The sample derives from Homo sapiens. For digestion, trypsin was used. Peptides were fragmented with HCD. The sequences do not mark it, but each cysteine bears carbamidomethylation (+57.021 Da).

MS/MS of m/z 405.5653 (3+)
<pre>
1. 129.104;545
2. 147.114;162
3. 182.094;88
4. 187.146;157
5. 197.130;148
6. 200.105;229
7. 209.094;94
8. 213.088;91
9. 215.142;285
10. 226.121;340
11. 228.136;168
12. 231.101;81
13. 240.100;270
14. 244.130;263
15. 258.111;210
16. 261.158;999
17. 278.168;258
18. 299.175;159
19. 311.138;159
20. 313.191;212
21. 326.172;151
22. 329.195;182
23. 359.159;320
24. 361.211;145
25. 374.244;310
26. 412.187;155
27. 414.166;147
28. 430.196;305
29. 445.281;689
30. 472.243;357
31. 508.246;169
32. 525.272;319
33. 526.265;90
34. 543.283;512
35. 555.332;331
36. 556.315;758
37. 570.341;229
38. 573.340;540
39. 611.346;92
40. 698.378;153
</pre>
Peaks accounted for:
y(1): 147.11
y(2): 261.16
y(3): 374.24
y(4): 445.28
y(5): 573.34
b(2): 215.14
b(4): 472.24
b(5): 543.28
y(1)-H2O: 129.10
y(2)-NH3: 244.13
y(5)-NH3: 556.32
b(2)-H2O: 197.13
b(3)-H2O: 326.17
b(5)-H2O: 525.27
a(2): 187.15
internal QA: 200.11
internal TE-H2O: 213.09
internal VQ: 228.14
internal TE: 231.10
internal EQ-H2O: 240.10
internal EQ: 258.11
internal QAV: 299.18
internal QAI: 313.19
internal TEQ: 359.16
internal TEQA: 430.20
Proposed sequence: LTEQAVQAINK
ID confidence: very strong, 99%
Molecular formula: C52H91N15O18 | Matched intensity: 76% | Bonds covered: 8 of 10 | Taxon: Homo sapiens | Neutral mass: 1213.674 Da | Order taken from the database: L1-T2, E3-Q4